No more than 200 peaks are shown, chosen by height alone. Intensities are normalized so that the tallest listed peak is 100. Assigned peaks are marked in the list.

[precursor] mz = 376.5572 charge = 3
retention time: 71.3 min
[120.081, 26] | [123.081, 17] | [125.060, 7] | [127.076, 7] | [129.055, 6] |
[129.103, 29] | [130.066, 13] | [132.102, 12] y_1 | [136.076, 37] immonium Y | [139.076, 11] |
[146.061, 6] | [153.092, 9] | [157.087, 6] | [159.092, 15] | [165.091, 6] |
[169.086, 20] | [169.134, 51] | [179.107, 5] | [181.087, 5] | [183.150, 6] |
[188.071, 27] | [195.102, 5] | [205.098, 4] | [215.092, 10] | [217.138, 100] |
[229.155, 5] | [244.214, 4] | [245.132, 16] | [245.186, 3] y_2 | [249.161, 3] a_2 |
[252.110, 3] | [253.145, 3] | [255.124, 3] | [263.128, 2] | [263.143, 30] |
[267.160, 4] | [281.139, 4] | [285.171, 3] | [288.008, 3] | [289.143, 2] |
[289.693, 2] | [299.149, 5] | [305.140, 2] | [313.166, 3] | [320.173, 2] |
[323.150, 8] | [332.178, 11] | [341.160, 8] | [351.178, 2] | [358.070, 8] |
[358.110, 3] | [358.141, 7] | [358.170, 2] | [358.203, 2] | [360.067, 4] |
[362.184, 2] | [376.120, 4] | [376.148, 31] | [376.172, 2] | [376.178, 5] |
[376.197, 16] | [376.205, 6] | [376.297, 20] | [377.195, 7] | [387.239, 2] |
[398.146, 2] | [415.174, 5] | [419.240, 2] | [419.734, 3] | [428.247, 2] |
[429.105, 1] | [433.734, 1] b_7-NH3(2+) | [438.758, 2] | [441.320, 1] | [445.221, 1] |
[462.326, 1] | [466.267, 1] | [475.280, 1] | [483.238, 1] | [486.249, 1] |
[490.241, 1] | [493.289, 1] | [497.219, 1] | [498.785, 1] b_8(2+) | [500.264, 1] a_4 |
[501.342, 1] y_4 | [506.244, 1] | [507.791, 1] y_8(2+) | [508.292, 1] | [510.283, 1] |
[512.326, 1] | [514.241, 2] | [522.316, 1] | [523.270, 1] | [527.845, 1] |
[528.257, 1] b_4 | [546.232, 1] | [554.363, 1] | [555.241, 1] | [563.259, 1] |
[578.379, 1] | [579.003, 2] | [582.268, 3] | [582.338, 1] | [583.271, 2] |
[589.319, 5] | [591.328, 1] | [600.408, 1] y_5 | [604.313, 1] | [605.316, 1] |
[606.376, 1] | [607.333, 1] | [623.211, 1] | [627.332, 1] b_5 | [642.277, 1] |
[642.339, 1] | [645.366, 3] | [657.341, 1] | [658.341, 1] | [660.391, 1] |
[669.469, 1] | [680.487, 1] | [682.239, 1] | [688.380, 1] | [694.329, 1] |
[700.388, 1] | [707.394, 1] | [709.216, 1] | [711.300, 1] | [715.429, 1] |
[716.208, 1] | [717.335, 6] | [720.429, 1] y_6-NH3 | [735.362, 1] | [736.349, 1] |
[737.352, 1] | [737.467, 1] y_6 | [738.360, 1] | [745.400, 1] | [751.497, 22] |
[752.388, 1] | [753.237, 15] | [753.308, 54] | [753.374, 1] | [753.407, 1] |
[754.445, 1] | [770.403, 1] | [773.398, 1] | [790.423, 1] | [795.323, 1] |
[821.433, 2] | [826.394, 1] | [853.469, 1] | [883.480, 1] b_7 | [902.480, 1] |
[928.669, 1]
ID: LYNHVKQLL [moderate, 70%]
Precursor neutral mass: 1126.650 Da

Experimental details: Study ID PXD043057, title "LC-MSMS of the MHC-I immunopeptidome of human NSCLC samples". This sample is of Homo sapiens origin. Sample conditions: material: lung tumor tissue; clinical group: non-small cell lung carcinoma; extract: MHC class I immunoprecipitation (W6/32), eluted peptides. Note that the peptides were measured with no protease digestion. Instrument | orbitrap.